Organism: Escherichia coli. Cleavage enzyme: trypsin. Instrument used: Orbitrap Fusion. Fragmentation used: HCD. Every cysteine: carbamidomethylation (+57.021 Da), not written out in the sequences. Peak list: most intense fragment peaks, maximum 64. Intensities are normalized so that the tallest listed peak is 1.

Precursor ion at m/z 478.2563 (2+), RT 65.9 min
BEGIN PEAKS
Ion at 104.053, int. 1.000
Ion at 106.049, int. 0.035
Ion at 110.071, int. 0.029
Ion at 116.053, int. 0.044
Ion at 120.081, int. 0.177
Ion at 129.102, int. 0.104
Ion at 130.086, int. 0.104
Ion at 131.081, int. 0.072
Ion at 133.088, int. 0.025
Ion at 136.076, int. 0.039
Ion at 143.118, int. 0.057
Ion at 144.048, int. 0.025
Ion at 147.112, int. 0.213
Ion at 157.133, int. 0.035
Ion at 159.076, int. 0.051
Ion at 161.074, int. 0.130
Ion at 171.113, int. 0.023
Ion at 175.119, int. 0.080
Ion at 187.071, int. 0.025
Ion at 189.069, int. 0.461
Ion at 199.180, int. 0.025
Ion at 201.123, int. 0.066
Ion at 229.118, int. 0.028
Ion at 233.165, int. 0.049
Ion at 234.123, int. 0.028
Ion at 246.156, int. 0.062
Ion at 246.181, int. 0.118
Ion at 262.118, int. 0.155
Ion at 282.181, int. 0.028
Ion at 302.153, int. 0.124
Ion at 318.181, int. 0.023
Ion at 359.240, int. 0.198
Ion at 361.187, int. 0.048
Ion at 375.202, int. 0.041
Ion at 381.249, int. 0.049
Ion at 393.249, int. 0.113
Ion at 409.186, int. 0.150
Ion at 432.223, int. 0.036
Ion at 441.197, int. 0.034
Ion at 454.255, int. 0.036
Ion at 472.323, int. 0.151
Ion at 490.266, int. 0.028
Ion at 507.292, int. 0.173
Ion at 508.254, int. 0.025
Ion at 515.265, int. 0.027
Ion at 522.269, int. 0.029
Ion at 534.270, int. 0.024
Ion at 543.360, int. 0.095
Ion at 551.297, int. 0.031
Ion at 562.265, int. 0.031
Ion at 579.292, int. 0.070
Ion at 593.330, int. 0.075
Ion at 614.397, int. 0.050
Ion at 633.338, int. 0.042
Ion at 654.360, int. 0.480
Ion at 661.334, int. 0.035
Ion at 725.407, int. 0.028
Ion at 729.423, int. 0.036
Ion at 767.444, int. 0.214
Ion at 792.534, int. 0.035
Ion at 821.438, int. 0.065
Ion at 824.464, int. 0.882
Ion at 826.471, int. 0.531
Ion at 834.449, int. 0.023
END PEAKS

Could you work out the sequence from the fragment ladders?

The 2+ precursor ion, m/z 478.2563, has neutral mass 954.498 Da.

Reading from the C-terminal end, the y series starts at water plus a proton (19.018):
y1 147.112: +128.094 = K
y2 246.181: +99.069 = V
y3 393.249: +147.068 = F
y4 507.292: +114.043 = N
y5 654.360: +147.068 = F
y6 767.444: +113.084 = L/I
y7 824.464: +57.020 = G
Intact peptide (MH+) less the final y ion: 131.04 = M

b ladder, read from the N-terminal end, beginning with a proton (1.007):
b2 189.069: +188.062 = a gap (could be G + M, or S + T, in either order)
b3 302.153: +113.084 = L/I

Result: MGLFNFVK, 954.500 Da (calculated). The masses do not tell L from I, so that choice is not read from the ladders.

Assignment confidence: 0.99
Matched peaks:
- imm(M), 104.053
- imm(F), 120.081
- y1-H2O, 129.102
- y1-NH3, 130.086
- internal-GL-CO, 143.118
- y1, 147.112
- a2, 161.074
- internal-GL, 171.113
- b2, 189.069
- internal-FN-CO, 234.123
- y2, 246.181
- internal-FN, 262.118
- b3, 302.153
- internal-GLF, 318.181
- internal-NFV, 361.187
- internal-LFN, 375.202
- y3, 393.249
- internal-FNF, 409.186
- internal-GLFN, 432.223
- y4-NH3, 490.266
- y4, 507.292
- internal-FNFV, 508.254
- internal-LFNF, 522.269
- y5, 654.360
- y6, 767.444
- y7, 824.464